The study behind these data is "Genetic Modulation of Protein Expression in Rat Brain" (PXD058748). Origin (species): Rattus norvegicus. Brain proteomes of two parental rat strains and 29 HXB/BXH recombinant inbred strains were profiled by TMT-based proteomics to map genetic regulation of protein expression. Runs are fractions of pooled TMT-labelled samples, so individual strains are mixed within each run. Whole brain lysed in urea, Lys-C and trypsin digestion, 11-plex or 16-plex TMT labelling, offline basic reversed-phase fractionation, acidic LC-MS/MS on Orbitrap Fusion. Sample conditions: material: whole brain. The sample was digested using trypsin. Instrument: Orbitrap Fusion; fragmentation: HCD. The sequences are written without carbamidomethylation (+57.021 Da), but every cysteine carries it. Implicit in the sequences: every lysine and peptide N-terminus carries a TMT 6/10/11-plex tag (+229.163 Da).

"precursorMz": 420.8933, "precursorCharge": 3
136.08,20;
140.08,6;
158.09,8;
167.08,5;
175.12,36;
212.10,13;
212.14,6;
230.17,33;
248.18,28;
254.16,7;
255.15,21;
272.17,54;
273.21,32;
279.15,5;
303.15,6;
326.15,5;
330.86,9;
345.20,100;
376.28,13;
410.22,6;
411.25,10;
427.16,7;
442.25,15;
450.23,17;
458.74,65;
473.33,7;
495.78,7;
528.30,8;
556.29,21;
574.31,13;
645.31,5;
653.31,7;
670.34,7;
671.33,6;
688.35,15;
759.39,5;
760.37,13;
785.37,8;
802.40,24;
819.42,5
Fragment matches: 136.08: imm. Y; 158.09: y1-17; 175.12: y1; 212.10: int. PN; 230.17: tag ion; 254.16: y2-18; 255.15: y2-17; 272.17: y2; 326.15: int. PNN; 345.20: b1; 410.22: y6^2; 411.25: y3-17; 442.25: b2; 450.23: y7-17^2; 458.74: y7^2; 528.30: a3; 556.29: b3; 574.31: y4-17; 645.31: int. PNNYR; 653.31: b4-17; 670.34: b4; 688.35: y5-17; 802.40: y6-17; 819.42: y6
Likeliest peptide: DPNNYRPR
Est. probability: 99%
Calculated monoisotopic mass: 1259.6574 Da | Precursor mass error: +0.6 ppm | From protein: ATP-binding cassette sub-family E member 1 (Abce1, A6IYH8) | Species: Rattus norvegicus